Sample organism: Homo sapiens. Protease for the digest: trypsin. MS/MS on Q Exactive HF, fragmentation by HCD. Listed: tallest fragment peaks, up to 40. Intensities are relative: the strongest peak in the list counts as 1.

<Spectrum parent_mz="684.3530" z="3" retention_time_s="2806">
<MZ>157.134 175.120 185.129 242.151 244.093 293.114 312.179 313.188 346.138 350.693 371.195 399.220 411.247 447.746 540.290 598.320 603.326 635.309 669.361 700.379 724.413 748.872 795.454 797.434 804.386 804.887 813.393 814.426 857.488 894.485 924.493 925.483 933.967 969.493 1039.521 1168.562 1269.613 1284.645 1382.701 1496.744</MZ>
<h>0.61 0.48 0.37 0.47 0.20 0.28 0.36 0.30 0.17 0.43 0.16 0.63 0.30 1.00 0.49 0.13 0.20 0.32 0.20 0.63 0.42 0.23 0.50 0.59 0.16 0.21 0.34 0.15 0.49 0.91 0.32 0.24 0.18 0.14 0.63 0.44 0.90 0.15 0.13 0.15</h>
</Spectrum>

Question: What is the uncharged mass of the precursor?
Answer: Subtract 1.00728 from the m/z and multiply the result by 3: 2050.037 Da.

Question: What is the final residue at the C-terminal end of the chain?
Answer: Arginine (R).

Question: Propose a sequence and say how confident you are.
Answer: {"LAGK[Propionyl]ENITEDEAK[Propionyl]EVHR": "fairly confident, 90%"}

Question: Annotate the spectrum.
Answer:
175.120,y1
312.179,y2
411.247,y3
540.290,y4
724.413,y5
795.454,y6
924.493,y7
1039.521,y8
1168.562,y9
1269.613,y10
635.309,y10^2+
1382.701,y11
1496.744,y12
748.872,y12^2+
813.393,y13^2+
933.967,y15^2+
969.493,y16^2+
185.129,b2
242.151,b3
669.361,b6
804.386,y13-H2O^2+
804.887,y13-NH3^2+
157.134,a2
244.093,internal EN
313.188,internal AGK[Propionyl]
371.195,internal GK[Propionyl]E

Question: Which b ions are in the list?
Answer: b2, b3 and b6.

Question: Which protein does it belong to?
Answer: BRO1 domain-containing protein BROX (BROX, Q5VW32), residues 129 to 145.